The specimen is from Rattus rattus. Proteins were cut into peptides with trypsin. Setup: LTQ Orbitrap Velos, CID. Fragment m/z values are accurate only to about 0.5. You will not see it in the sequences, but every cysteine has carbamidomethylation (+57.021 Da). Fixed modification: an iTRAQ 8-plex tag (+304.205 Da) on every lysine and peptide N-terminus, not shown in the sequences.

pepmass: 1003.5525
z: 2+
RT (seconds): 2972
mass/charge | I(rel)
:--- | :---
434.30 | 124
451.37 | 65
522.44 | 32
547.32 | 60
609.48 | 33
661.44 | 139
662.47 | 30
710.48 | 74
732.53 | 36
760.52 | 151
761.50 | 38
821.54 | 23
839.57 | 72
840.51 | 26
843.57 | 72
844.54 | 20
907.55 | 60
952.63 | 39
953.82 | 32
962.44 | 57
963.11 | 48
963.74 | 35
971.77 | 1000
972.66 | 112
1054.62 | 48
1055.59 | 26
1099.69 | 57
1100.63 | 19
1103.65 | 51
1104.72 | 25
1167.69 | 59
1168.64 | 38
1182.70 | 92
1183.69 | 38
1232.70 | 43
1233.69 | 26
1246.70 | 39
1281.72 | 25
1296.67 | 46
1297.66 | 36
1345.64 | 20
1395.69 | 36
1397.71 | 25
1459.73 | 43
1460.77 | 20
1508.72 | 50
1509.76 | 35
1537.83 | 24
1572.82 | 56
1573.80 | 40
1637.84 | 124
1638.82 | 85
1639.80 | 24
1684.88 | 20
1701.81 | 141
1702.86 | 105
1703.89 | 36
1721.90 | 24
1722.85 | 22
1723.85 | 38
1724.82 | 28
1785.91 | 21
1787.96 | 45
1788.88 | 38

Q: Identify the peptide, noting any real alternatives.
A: ELNVM(+15.99)FIETSAK
Chance of being right: 0.99
Other possibilities: none

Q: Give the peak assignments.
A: 451.37 -> y1, 522.44 -> y2, 609.48 -> y3, 710.48 -> y4, 839.57 -> y5, 952.63 -> y6, 1099.69 -> y7, 1246.70 -> y8, 1459.73 -> y10, 1572.82 -> y11, 434.30 -> b1, 547.32 -> b2, 661.44 -> b3, 760.52 -> b4, 907.55 -> b5, 1054.62 -> b6, 1167.69 -> b7, 1296.67 -> b8, 1397.71 -> b9, 821.54 -> y5-H2O, 1537.83 -> b11-H2O, 732.53 -> a4, 662.47 -> b3 iso1, 761.50 -> b4 iso1, 840.51 -> y5 iso1, 1055.59 -> b6 iso1, 1100.63 -> y7 iso1, 1168.64 -> b7 iso1, 1297.66 -> b8 iso1, 1460.77 -> y10 iso1, 1573.80 -> y11 iso1

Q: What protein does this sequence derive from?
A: Ras-related protein Rab-6A (Rab6a, Q9WVB1, Rattus norvegicus), residues 147 to 158; the same sequence is also encoded elsewhere (other genes: 1).